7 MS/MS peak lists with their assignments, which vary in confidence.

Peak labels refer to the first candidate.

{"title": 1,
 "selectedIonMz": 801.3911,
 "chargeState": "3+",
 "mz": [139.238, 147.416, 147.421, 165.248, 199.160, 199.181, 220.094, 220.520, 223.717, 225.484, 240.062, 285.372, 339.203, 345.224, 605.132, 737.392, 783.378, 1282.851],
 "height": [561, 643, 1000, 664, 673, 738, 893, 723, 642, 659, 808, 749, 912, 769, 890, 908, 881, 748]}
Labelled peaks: nothing assigned
Best match: unknown

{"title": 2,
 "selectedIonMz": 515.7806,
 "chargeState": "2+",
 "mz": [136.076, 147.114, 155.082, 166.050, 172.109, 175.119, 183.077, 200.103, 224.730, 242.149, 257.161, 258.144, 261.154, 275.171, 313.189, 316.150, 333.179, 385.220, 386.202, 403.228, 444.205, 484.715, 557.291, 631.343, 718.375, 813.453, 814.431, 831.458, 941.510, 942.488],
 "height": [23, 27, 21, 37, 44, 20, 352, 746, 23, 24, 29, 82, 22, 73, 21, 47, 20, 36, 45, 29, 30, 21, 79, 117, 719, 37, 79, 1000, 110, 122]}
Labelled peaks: y1 at 147.114, y2 at 275.171, y3 at 403.228, y5 at 631.343, y6 at 718.375, y7 at 831.458, b2 at 200.103, b3 at 313.189, y2-H2O at 257.161, y2-NH3 at 258.144, y3-H2O at 385.220, y3-NH3 at 386.202, y7-H2O at 813.453, y7-NH3 at 814.431, y8-H2O at 941.510, y8-NH3 at 942.488, b2-NH3 at 183.077, a2 at 172.109, internal QI at 242.149, internal ISD at 316.150
Best match: AQISDLQQK, probable

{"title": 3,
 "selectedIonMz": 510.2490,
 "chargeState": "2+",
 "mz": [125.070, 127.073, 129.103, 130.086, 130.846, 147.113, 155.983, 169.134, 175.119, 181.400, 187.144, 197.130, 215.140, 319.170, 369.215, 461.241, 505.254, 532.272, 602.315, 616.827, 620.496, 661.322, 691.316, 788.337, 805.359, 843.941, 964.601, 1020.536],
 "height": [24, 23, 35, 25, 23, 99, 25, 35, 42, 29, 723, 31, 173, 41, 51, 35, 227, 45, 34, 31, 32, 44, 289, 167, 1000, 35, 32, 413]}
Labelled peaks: y1 at 175.119, y3 at 319.170, y4 at 505.254, y6 at 691.316, y7 at 805.359, b2 at 215.140, y7-NH3 at 788.337, b2-H2O at 197.130, a2 at 187.144
Best match: TLNGEWSGR, probable

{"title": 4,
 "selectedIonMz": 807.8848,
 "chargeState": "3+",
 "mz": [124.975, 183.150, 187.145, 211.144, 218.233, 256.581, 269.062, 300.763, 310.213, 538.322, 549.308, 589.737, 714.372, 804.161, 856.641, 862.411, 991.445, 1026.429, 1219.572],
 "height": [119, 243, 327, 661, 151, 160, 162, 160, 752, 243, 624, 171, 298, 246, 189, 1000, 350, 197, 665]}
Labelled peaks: nothing assigned
Best match: unassigned

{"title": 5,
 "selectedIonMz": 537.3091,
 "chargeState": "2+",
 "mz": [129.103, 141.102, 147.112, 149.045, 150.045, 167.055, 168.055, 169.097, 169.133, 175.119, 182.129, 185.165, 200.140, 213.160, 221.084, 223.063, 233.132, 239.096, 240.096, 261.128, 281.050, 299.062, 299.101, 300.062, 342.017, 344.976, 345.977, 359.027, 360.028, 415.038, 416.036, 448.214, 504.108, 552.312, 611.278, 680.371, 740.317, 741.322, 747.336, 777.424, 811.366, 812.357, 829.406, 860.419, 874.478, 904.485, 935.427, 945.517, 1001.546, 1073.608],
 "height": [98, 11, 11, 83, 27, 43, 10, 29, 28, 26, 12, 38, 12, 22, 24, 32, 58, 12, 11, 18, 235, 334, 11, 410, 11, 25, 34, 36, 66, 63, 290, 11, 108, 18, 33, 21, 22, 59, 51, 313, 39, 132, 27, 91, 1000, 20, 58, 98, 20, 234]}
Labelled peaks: y1 at 175.119, y4 at 552.312, y5 at 680.371, y6 at 777.424, y7 at 874.478, y8 at 945.517, b2 at 200.140, b2-H2O at 182.129, p at 1073.608
Best match: KAPPQYTLR, probable

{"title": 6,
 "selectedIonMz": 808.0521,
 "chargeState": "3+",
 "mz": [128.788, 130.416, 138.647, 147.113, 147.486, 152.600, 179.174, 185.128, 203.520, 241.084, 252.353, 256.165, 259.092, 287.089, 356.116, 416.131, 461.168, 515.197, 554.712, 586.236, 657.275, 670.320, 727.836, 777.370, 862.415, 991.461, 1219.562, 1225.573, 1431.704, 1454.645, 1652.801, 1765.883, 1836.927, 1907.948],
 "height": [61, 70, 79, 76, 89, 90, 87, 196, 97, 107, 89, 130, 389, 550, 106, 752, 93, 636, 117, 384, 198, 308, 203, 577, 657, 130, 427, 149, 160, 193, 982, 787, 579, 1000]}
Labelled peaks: nothing assigned
Best match: no confident match

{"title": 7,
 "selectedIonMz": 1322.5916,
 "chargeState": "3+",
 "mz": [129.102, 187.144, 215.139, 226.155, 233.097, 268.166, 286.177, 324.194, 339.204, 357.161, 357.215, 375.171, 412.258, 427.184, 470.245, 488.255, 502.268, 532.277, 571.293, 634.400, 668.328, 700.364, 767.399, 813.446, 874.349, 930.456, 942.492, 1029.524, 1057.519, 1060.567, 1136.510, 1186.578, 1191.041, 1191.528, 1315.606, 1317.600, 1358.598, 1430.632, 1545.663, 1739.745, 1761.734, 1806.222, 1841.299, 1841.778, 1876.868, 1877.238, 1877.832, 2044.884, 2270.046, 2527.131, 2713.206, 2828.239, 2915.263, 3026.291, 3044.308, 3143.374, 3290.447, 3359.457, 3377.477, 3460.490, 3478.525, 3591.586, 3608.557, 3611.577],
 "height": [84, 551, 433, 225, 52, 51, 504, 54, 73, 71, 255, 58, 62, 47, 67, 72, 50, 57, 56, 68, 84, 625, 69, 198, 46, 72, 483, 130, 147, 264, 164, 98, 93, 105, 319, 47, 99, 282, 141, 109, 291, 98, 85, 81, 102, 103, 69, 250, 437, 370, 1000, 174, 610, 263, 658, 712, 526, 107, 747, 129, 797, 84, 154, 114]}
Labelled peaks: y4 at 532.277, y6 at 700.364, y7 at 813.446, y8 at 942.492, y9 at 1057.519, y11 at 1315.606, y12 at 1430.632, y13 at 1545.663, y15 at 1761.734, y18 at 2044.884, y20 at 2270.046, y23 at 2527.131, y25 at 2713.206, y26 at 2828.239, y27 at 2915.263, y28 at 3044.308, y29 at 3143.374, y30 at 3290.447, y31 at 3377.477, y32 at 3478.525, b2 at 215.139, b3 at 286.177, b4 at 357.215, b5 at 488.255, y21-H2O 2+ at 1191.041, y21-NH3 2+ at 1191.528, y28-H2O at 3026.291, y31-H2O at 3359.457, y32-H2O at 3460.490, b3-H2O at 268.166, b4-H2O at 339.204, b5-H2O at 470.245, b6-H2O at 571.293, a2 at 187.144, internal PK at 226.155, internal MT at 233.097, internal AAMT at 375.171, internal KPSV at 412.258
Best match: TLAAMTSFVESDGEGAEPKPSVSEDDEEDELPARDEL, secure

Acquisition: Organisms in this study: Spodoptera frugiperda and Trichoplusia ni. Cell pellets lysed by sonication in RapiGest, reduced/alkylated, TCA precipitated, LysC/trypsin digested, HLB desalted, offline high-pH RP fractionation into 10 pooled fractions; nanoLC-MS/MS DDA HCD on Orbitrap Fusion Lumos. Digestion protease: trypsin. Fragment m/z values are singly charged equivalents where a charge could be assigned, and as recorded otherwise.